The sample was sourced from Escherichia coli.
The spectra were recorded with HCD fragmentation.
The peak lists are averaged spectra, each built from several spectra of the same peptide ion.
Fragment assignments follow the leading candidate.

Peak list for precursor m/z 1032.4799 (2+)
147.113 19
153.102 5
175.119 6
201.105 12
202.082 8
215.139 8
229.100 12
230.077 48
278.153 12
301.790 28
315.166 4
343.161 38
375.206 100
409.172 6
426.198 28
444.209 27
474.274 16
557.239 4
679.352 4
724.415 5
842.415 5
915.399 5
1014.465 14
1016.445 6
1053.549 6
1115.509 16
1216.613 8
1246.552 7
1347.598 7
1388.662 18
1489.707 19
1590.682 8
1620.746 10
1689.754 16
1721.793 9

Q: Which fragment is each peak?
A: 147.113 -> y1, 278.153 -> y2, 375.206 -> y3, 474.274 -> y4, 724.415 -> y6, 1053.549 -> y9, 1216.613 -> y10, 1388.662 -> y12, 1489.707 -> y13, 1620.746 -> y14, 1721.793 -> y15, 230.077 -> b2, 343.161 -> b3, 444.209 -> b4, 1590.682 -> b14, 1689.754 -> b15, 426.198 -> b4-H2O, 557.239 -> b5-H2O, 202.082 -> a2, 315.166 -> a3, 201.105 -> int(PM-CO), 215.139 -> int(LT), 229.100 -> int(PM)

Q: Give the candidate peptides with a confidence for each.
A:
1) NDLTMTGDYSNQHLVPMK	good
2) NDLTMTGDYSNQHIVPMK	speculative
The sequence fits with Ile and with Leu.

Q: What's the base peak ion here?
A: m/z 375.206 represents y3, namely the last 3 residues (PMK), charge 1+.

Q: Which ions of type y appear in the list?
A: y1, y2, y3, y4, y6, y9, y10, y12, y13, y14 and y15.

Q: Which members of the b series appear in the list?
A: b2, b3, b4, b14 and b15.